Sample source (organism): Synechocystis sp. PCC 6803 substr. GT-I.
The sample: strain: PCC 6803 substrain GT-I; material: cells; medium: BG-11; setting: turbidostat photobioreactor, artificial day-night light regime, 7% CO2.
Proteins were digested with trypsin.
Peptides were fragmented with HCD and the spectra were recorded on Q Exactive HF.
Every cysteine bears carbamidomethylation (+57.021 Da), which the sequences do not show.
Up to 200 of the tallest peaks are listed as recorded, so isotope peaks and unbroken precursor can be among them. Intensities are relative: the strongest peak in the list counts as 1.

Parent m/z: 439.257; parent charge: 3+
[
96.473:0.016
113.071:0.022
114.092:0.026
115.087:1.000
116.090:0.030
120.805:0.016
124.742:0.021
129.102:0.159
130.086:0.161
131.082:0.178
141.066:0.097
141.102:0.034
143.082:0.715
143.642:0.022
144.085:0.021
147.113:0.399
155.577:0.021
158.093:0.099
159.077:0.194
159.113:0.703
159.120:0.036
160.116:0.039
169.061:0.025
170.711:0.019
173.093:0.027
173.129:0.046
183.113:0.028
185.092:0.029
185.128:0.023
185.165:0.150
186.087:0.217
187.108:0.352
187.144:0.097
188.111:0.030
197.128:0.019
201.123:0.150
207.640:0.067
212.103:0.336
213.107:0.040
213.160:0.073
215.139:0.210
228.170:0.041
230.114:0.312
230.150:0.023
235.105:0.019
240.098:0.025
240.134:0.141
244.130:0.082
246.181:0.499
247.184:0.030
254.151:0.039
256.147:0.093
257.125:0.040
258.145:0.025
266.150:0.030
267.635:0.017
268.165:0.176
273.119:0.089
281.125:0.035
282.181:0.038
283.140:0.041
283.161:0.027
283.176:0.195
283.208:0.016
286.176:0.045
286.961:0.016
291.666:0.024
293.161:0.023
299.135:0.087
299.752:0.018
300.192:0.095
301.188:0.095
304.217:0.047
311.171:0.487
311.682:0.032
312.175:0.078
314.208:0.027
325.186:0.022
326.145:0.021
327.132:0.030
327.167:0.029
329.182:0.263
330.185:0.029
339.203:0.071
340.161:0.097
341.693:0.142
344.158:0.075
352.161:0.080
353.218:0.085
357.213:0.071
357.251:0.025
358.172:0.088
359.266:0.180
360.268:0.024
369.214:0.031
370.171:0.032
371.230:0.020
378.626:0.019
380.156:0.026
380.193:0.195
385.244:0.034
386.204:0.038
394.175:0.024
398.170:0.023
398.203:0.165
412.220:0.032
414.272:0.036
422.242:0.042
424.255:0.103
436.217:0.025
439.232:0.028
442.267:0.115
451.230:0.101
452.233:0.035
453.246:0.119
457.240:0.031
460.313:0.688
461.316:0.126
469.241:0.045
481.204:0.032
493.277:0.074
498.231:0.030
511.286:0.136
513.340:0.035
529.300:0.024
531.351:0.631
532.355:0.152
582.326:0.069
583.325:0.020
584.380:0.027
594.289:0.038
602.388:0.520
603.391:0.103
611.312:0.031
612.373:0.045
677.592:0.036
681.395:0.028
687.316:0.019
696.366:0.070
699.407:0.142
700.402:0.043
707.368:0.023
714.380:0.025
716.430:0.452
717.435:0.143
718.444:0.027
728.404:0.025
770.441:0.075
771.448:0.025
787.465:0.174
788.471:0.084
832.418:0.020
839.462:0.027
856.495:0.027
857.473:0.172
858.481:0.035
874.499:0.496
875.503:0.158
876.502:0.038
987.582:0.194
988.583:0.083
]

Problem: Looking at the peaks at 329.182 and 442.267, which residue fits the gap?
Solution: The gap comes to 113.085. The residue that fits is leucine or isoleucine (L/I), residue mass 113.084.

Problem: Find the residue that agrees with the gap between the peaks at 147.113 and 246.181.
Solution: The gap amounts to 99.068; the matching residue is valine (V) at residue mass 99.068.

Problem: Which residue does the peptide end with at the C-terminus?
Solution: Lysine (K)

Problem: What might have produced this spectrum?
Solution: AASVISANAATIVK [very high, 99%]

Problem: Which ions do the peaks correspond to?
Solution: y1 (147.113) | y2 (246.181) | y3 (359.266) | y4 (460.313) | y5 (531.351) | y6 (602.388) | y7 (716.430) | y8 (787.465) | y9 (874.499) | y10 (987.582) | b2 (143.082) | b3 (230.114) | b4 (329.182) | b5 (442.267) | b6 (529.300) | b8 (714.380) | y1-H2O (129.102) | y1-NH3 (130.086) | y2-H2O (228.170) | y5-H2O (513.340) | y6-H2O (584.380) | y7-NH3 (699.407) | y8-NH3 (770.441) | y9-H2O (856.495) | y9-NH3 (857.473) | b3-H2O (212.103) | b4-H2O (311.171) | b5-H2O (424.255) | b6-H2O (511.286) | b7-H2O (582.326) | b8-H2O (696.366) | a2 (115.087) | a4 (301.188) | a5 (414.272) | internal AS-CO (131.082) | internal AS-H2O (141.066) | internal AN-CO (158.093) | internal AS (159.077) | internal SV-CO (159.113) | internal AT (173.093) | internal IS-CO (173.129) | internal IS-H2O (183.113) | internal VI-CO (185.165) | internal AN (186.087) | internal SV (187.108) | internal TI-CO (187.144) | internal TI-H2O (197.128) | internal IS (201.123) | internal VI (213.160) | internal TI (215.139) | internal ASV-H2O (240.134) | internal AAT (244.130) | internal ANA (257.125) | internal ASV (258.145) | internal ATI-H2O (268.165) | internal SAN (273.119) | internal SVI-H2O (282.181) | internal ATI (286.176) | internal SVI (300.192) | internal TIV (314.208) | internal SANA (344.158) | internal AATI (357.213) | internal NAAT (358.172) | internal ASVI (371.230) | internal ATIV (385.244) | internal ISAN (386.204) | a2 isotope (116.090) | b2 isotope (144.085) | internal SV-CO isotope (160.116) | internal SV isotope (188.111) | b3-H2O isotope (213.107) | y2 isotope (247.184) | b4-H2O isotope (312.175) | b4 isotope (330.185) | y3 isotope (360.268) | y4 isotope (461.316) | y5 isotope (532.355) | b7-H2O isotope (583.325) | y6 isotope (603.391) | y7 isotope (717.435) | y7 2nd isotope (718.444) | y8-NH3 isotope (771.448) | y8 isotope (788.471) | y9-NH3 isotope (858.481) | y9 isotope (875.503) | y9 2nd isotope (876.502) | y10 isotope (988.583)

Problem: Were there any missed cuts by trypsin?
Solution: Missed sites: 0.

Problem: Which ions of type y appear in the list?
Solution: y1, y2, y3, y4, y5, y6, y7, y8, y9 and y10.

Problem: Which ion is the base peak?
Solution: Peak m/z 115.087 -> a2: the first 2 residues (AA), charge 1+, minus CO.

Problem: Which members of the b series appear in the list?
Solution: b2, b3, b4, b5, b6 and b8.